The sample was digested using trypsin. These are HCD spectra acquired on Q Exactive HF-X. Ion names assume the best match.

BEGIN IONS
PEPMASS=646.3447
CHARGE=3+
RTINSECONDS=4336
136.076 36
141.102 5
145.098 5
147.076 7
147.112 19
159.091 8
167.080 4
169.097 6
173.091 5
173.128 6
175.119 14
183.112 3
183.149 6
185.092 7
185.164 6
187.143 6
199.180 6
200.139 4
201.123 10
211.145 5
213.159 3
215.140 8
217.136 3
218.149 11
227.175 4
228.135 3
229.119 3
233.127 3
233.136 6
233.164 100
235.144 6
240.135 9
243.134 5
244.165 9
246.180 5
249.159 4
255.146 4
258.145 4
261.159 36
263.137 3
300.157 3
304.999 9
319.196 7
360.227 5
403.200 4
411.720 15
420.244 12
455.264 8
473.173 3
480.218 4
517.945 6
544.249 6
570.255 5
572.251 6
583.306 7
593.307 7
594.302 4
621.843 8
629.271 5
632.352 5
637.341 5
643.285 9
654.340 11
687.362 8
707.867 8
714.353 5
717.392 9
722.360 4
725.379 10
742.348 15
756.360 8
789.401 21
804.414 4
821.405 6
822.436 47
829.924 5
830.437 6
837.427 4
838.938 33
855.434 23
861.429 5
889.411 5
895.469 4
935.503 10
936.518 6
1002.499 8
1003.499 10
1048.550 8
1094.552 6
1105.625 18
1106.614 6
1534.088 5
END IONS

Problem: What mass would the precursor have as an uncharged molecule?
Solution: By the relation M = (m/z − 1.00728) × 3, M is 1936.012 Da.

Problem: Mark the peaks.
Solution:
mz,ion
147.112,y1 +K
218.149,y2 +A
319.196,y3 +T
420.244,y4 +T
583.306,y5 +Y
654.340,y6 +A
725.379,y7 +A
822.436,y8 +P
411.720,y8^2
1105.625,y11 +GIL
621.843,y12^2 +H
707.867,y14^2 +GD
789.401,y15^2 +Y
838.938,y16^2 +V
895.469,y17^2 +I
261.159,b2 +FI
360.227,b3 +V
889.411,b8
1002.499,b9 +I
200.139,y2-H2O
201.123,y2-NH3
804.414,y8-H2O
829.924,y16-H2O^2
233.164,a2
141.102,internal-PA-CO
145.098,internal-TA-CO
169.097,internal-PA
173.091,internal-TA
183.149,internal-LP-CO
185.164,internal-IV-CO
199.180,internal-IL-CO
211.145,internal-LP
213.159,internal-IV
227.175,internal-IL
235.144,internal-VY-CO
240.135,internal-PAA
263.137,internal-VY
403.200,internal-PAAY
473.173,internal-YGDH
136.076,immonium Y

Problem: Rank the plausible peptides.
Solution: {"FIVYGDHGILPAAYTTAK": "99%"}

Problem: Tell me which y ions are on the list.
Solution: y1, y2, y3, y4, y5, y6, y7, y8, y11, y12, y14, y15, y16 and y17.

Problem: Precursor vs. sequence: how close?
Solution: Against the calculated m/z of 646.3438, the error is +1.5 ppm.

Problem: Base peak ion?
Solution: The signal at m/z 233.164 corresponds to a2, namely the first 2 residues (FI), charge 1+, minus CO.

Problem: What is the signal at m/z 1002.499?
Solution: For m/z 1002.499, the assignment is b9: the first 9 residues (FIVYGDHGI), charge 1+.